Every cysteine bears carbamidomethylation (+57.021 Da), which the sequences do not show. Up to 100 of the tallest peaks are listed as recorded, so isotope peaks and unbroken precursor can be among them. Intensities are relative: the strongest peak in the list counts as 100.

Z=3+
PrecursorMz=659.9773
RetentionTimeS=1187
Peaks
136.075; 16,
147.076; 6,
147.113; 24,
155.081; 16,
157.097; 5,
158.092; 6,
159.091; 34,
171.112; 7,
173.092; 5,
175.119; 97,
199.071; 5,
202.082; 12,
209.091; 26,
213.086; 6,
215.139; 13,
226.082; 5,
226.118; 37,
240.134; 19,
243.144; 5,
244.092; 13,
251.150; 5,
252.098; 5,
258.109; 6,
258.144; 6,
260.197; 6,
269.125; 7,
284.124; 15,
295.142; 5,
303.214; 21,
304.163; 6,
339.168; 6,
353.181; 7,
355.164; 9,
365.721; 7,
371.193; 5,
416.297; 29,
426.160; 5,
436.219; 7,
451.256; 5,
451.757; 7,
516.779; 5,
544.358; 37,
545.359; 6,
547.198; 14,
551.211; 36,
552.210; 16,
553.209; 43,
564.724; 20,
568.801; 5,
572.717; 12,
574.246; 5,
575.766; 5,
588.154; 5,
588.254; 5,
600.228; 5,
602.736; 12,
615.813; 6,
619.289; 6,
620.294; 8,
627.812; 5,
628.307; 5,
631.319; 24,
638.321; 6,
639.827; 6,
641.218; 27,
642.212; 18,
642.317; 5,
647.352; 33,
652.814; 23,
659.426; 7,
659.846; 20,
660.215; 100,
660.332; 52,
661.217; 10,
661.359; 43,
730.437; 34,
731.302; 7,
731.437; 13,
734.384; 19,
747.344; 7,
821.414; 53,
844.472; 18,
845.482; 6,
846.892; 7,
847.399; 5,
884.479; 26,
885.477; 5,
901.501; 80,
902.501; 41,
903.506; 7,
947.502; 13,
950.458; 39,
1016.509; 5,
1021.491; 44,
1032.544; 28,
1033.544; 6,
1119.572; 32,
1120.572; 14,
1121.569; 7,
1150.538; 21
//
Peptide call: [+43.0058]-NKSNEDQSMGNWQIKR, probability 99%
Elemental formula: C80H128N28O29S | Mass error: -1.1 ppm | Explained intensity: 35% | Bond coverage: 11 of 15 | From protein: Prelamin-A/C (LMNA, P02545) | Taxon: Homo sapiens | Observed mass: 1976.910 Da
Peak identities: 158.092 y1-NH3 | 159.091 Imm-W | 175.119 y1 | 269.125 b2-NH3 | 303.214 y2 | 365.721 y5(2+) | 416.297 y3 | 451.256 y7(2+) | 516.779 y8(2+) | 544.358 y4 | 545.359 y4+i | 615.813 y10-NH3(2+) | 730.437 y5 | 731.302 b6 | 731.437 y5+i | 844.472 y6 | 845.482 y6+i | 846.892 y14(2+) | 847.399 y14(2+)+i | 884.479 y7-NH3 | 885.477 y7-NH3+i | 901.501 y7 | 902.501 y7+i | 903.506 y7+2i | 1032.544 y8 | 1033.544 y8+i | 1119.572 y9 | 1120.572 y9+i | 1121.569 y9+2i

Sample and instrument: Sample species: Homo sapiens. Conditions of this sample: material: lung tissue; clinical group: lung squamous cell carcinoma tumor; method: label-free LC-MS/MS, Q Exactive, basic reversed-phase fractionation; fraction: bRPLC fraction 10. The proteins underwent trypsin digestion. Ion dissociation was performed by HCD.